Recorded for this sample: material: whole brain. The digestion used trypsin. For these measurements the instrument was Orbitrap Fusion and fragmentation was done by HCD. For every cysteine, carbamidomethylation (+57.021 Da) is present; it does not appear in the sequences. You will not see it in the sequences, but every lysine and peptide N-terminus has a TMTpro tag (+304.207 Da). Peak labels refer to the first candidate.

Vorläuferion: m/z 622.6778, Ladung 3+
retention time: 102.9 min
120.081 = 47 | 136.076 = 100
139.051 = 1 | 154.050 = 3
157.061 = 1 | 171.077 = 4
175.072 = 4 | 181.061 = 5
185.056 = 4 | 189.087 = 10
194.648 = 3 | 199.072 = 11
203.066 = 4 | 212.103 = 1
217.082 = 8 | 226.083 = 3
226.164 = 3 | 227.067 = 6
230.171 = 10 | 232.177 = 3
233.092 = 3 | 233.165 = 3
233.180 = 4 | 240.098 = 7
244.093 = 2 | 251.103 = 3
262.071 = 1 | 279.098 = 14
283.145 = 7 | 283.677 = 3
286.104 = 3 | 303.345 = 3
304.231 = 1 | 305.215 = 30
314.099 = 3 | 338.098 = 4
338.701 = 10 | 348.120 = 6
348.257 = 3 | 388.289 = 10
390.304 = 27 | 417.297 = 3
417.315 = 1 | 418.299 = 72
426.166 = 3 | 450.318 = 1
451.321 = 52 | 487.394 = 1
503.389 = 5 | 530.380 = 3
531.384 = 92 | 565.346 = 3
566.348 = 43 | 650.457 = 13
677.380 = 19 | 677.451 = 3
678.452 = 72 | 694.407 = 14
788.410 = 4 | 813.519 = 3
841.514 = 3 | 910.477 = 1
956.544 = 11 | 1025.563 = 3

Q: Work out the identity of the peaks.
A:
* 451.321 = y1
* 226.164 = y1 2+
* 566.348 = y2
* 283.677 = y2 2+
* 694.407 = y3
* 910.477 = y5
* 418.299 = b1
* 531.384 = b2
* 678.452 = b3
* 841.514 = b4
* 956.544 = b5
* 677.380 = y3-NH3
* 338.701 = y3-H2O 2+
* 1025.563 = b6-H2O
* 390.304 = a1
* 503.389 = a2
* 650.457 = a3
* 813.519 = a4
* 175.072 = int(DS-CO)
* 185.056 = int(DS-H2O)
* 189.087 = int(SE-CO)
* 199.072 = int(SE-H2O)
* 203.066 = int(DS)
* 217.082 = int(SE)
* 244.093 = int(QD)
* 251.103 = int(YD-CO)
* 279.098 = int(YD)
* 426.166 = int(FYD)
* 120.081 = immonium F
* 136.076 = immonium Y
* 305.215 = intact tag

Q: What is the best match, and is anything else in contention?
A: ILFYDSEQDK, 99%

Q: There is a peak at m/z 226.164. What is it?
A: For m/z 226.164, the assignment is y1 2+: the last residue (K), charge 2+.